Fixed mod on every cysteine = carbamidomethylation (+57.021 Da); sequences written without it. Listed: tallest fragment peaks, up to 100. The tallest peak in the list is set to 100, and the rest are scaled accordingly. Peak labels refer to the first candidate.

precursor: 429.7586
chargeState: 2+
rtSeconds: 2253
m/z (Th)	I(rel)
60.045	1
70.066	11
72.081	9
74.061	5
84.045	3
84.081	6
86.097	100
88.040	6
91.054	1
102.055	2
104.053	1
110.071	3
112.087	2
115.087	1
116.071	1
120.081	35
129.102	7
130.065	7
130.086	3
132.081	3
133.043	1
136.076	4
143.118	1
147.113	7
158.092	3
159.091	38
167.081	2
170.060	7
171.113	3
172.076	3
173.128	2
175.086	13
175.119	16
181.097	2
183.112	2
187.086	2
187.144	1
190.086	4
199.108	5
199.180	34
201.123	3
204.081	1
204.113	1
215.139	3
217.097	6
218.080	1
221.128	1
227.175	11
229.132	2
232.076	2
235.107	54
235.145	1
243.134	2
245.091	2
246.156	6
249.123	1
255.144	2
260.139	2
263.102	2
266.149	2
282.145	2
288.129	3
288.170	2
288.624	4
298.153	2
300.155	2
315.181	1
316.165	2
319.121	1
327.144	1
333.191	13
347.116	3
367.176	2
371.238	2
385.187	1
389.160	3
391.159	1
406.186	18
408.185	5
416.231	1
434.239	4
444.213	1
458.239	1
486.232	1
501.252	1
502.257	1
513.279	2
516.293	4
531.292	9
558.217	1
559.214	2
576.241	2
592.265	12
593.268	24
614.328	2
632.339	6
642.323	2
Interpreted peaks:
147.113 → y1 +K
333.191 → y2 +W
434.239 → y3 +T
531.292 → y4 +P
266.149 → y4++
632.339 → y5 +T
227.175 → b2 +LL
129.102 → y1-H2O
130.086 → y1-NH3
315.181 → y2-H2O
316.165 → y2-NH3
416.231 → y3-H2O
513.279 → y4-H2O
614.328 → y5-H2O
199.180 → a2
171.113 → int(TP-CO)
181.097 → int(TP-H2O)
187.144 → int(LT-CO)
199.108 → int(TP)
215.139 → int(LT)
282.145 → int(TPT-H2O)
300.155 → int(TPT)
367.176 → int(PTW-H2O)
385.187 → int(PTW)
486.232 → int(TPTW)
70.066 → imm. P
74.061 → imm. T
84.081 → imm. K-NH3
86.097 → imm. L/I
159.091 → imm. W
Candidate: LLTPTWK
Chance of being right: 80%

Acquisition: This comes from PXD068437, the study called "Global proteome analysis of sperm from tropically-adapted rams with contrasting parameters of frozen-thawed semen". The sample was prepared from Ovis aries. Sample details: strain: hair sheep. The protease used was trypsin. Mass spectrometer: Q Exactive Plus.